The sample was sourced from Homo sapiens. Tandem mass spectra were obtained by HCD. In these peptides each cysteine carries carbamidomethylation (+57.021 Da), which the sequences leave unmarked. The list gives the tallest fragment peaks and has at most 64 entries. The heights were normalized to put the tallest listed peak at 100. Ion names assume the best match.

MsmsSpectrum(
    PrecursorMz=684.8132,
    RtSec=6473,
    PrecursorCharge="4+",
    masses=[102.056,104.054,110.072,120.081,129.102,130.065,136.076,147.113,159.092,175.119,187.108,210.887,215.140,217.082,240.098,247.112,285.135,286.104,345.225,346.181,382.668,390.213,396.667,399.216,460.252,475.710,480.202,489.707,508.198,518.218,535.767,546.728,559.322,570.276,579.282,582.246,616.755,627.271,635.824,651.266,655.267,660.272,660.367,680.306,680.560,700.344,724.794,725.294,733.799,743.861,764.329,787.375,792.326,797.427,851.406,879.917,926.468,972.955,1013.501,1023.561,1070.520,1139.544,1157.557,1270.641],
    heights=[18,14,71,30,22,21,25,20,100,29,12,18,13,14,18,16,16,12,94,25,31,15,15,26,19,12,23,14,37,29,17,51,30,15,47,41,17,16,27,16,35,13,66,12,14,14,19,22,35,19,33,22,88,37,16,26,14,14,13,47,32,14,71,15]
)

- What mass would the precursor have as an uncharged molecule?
  The calculation (m/z − 1.00728) × 4 returns 2735.224 Da.

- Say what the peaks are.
  175.119: y1 +R, 345.225: y3 +GI, 460.252: y4 +D, 559.322: y5 +V, 660.367: y6 +T, 797.427: y7 +H, 399.216: y7^2, 926.468: y8 +E, 1013.501: y9 +S, 1070.520: y10 +G, 535.767: y10^2, 1157.557: y11 +S, 579.282: y11^2, 1270.641: y12 +I, 635.824: y12^2, 700.344: y13^2 +E, 743.861: y14^2 +S, 787.375: y15^2 +S, 851.406: y17^2 +GA, 879.917: y18^2 +G, 972.955: y19^2 +W, 240.098: b2 +[Gln->pyro-Glu]-QQ, 508.198: b4 +MH, 655.267: b5 +F, 792.326: b6 +H, 396.667: b6^2, 489.707: b7^2 +W, 518.218: b8^2 +G, 546.728: b9^2 +G, 582.246: b10^2 +A, 733.799: b13^2 +SSE, 390.213: y7-18^2, 1139.544: y11-18, 570.276: y11-18^2, 616.755: b11-18^2, 660.272: b12-18^2, 724.794: b13-18^2, 480.202: a4, 627.271: a5, 764.329: a6, 680.306: precursor-18^4, 680.560: precursor-17^4, 217.082: int. SE, 285.135: int. HF, 102.056: immonium E, 104.054: immonium M, 110.072: immonium H, 120.081: immonium F, 159.092: immonium W, 725.294: b13-18^2 iso1

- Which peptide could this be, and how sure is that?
  [Gln->pyro-Glu]-QQMHFHWGGASSEISGSEHTVDGIR
How sure: confident